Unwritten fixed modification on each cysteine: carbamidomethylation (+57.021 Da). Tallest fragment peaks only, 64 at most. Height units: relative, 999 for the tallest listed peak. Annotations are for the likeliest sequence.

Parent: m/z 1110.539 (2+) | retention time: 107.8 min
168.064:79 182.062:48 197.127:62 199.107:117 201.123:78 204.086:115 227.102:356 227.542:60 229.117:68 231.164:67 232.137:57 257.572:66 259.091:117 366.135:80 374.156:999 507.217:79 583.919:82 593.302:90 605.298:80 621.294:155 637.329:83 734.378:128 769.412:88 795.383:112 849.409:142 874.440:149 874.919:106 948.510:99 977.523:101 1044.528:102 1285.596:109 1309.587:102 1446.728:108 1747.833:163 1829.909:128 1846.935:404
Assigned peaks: [(374.16, "y3"), (621.29, "b6"), (734.38, "b7"), (849.41, "b8"), (977.52, "b9"), (1747.83, "b16"), (874.44, "b16^2"), (1846.94, "b17"), (259.09, "y2-H2O"), (1829.91, "b17-NH3"), (593.30, "a6"), (197.13, "int(VP)"), (199.11, "int(PE-CO)"), (201.12, "int(DL-CO)"), (227.10, "int(PE)"), (229.12, "int(DL)")]
Possible sequences:
- SAPHDLIDKINDGELEVPEE [90%]
Elemental formula: C95H150N24O37
Monoisotopic mass: 2219.0594 Da
Bond coverage: 6 of 19
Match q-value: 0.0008
Protein match: Large ribosomal subunit protein uL11 (MEDL_23283, A0A8S3RQP1)
Species: Mytilus edulis
Measured neutral mass: 2219.063 Da
Order taken from the database: S1-L6, I10-E16, P18-E20

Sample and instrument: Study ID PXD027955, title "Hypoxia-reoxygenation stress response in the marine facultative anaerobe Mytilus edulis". The analysed material came from Mytilus edulis. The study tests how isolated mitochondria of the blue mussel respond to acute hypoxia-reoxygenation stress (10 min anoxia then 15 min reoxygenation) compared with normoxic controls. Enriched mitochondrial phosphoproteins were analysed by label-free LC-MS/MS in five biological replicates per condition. The sample: material: digestive gland mitochondria; extract: phosphoprotein enrichment; treatment: normoxic control. For digestion, trypsin was used. Instrument for these spectra: Q Exactive.